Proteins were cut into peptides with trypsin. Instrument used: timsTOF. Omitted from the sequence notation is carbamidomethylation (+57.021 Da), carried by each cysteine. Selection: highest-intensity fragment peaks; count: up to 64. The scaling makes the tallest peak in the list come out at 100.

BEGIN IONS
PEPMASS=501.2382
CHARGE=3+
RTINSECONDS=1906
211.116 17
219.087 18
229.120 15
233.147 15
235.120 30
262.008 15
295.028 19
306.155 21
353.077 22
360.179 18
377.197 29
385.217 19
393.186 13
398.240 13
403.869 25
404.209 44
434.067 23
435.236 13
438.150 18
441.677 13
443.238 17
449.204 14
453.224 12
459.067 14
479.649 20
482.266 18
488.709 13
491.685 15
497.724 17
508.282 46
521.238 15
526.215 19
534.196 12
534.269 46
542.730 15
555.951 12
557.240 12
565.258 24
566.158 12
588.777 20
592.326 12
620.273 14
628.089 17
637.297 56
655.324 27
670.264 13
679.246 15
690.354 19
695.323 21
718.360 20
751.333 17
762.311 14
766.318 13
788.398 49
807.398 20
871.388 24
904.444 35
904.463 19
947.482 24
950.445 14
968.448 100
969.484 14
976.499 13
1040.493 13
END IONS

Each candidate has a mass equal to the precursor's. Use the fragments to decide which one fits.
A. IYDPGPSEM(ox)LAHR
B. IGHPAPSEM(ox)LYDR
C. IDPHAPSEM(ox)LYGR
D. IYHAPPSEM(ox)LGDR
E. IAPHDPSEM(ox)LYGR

It's C: IDPHAPSEM(ox)LYGR.

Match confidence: 0.99
Explained peaks: {"508.282": "y4", "655.324": "y5", "871.388": "y7", "968.448": "y8", "588.777": "y10^2", "637.297": "y11^2", "229.120": "b2", "534.269": "b5", "718.360": "b7", "497.724": "b9^2", "807.398": "y7-CH4SO", "950.445": "y8-H2O", "488.709": "b9-H2O^2", "690.354": "a7", "306.155": "internal PHA", "393.186": "internal HAPS"}